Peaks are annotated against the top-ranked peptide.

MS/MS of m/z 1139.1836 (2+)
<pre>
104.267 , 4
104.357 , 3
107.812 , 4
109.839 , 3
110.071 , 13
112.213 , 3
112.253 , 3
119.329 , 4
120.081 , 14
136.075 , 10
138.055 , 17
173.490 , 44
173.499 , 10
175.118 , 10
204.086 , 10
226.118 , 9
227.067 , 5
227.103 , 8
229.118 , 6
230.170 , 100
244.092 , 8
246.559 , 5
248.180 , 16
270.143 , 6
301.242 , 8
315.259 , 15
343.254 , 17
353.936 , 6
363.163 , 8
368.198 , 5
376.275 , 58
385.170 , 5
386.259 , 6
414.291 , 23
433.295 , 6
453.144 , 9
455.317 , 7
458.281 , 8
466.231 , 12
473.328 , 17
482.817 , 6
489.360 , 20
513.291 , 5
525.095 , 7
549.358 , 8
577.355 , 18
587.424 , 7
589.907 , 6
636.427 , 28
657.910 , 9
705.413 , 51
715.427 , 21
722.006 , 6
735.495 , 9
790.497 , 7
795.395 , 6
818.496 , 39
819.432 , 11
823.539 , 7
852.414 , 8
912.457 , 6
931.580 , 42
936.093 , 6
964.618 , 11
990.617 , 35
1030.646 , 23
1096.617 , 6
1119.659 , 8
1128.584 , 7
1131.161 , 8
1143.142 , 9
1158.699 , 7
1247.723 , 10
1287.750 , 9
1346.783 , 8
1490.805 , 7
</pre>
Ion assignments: 376.275 = y1 +K(+229.16), 489.360 = y2 +I, 636.427 = y3 +F, 735.495 = y4 +V, 990.617 = y7 +PSA, 1119.659 = y8 +E, 1247.723 = y9 +Q, 1346.783 = y10 +V, 343.254 = b1 +(+229.16)-I, 414.291 = b2 +A, 577.355 = b3 +Y, 705.413 = b4 +Q, 818.496 = b5 +L, 931.580 = b6 +L, 1030.646 = b7 +V, 1158.699 = b8 +Q, 1287.750 = b9 +E, 315.259 = a1, 549.358 = a3, 790.497 = a5, 227.103 = int. EP, 363.163 = int. AYQ, 385.170 = int. EPSA, 120.081 = imm(F), 136.075 = imm(Y), 230.170 = cleaved tag
Ranking:
1. (+229.16)-IAYQLLVQEPSAVFIK(+229.16) | 0.99
Matched intensity: 58% | Cleavages seen: 13 of 15 | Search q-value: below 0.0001 | Measured neutral mass: 2276.353 Da | Order taken from the database: P10-A12

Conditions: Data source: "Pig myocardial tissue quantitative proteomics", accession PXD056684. Sampled organism(s): Sus scrofa domesticus. Recorded for this sample: strain: Large White; material: myocardial tissue. Enzymatic digestion was performed using trypsin. Peptides were fragmented with HCD and the spectra were recorded on Orbitrap Fusion.